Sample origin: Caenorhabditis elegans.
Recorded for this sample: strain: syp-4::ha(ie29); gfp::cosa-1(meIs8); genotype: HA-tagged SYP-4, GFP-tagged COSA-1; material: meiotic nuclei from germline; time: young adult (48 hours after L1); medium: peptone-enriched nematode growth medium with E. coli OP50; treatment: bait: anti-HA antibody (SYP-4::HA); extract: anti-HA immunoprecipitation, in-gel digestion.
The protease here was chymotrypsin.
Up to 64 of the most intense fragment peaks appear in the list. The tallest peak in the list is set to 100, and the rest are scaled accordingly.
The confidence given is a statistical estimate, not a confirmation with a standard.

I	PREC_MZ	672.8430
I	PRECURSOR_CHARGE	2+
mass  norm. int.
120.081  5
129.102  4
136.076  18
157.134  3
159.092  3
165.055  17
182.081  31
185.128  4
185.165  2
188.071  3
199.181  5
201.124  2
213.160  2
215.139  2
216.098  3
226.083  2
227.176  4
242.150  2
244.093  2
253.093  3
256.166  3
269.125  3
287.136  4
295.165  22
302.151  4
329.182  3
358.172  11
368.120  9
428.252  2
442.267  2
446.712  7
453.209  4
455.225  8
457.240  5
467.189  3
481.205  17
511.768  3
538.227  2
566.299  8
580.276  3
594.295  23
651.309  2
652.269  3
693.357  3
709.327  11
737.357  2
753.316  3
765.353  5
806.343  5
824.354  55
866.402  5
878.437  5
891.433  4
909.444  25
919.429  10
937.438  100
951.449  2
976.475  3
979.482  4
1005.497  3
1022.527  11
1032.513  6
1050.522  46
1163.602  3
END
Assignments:
y1	182.08
y2	295.17
b3	287.14
b4	358.17
b5	457.24
b6	594.30
b7	709.33
b8	824.35
b9	937.44
b10	1050.52
b11	1163.60
b3-H2O	269.13
b8-H2O	806.34
b9-H2O	919.43
b10-H2O	1032.51
a9	909.44
a10	1022.53
internal LL-CO	199.18
internal TN	216.10
internal LL	227.18
internal HD	253.09
internal HDD	368.12
internal VHDD	467.19
internal HDDL	481.21
immonium Y	136.08
What it could be:
1) ATNAVHDDLLLY	0.99
Theoretical neutral mass: 1343.6721 Da | Matched intensity: 75% | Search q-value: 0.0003 | From protein: Peptidase M16 N-terminal domain-containing protein (ucr-2.2, Q22370) | Location: 205-216 | Protein's organism: Caenorhabditis elegans | Measured neutral mass: 1343.671 Da | Stretches of unproven order: A1-N3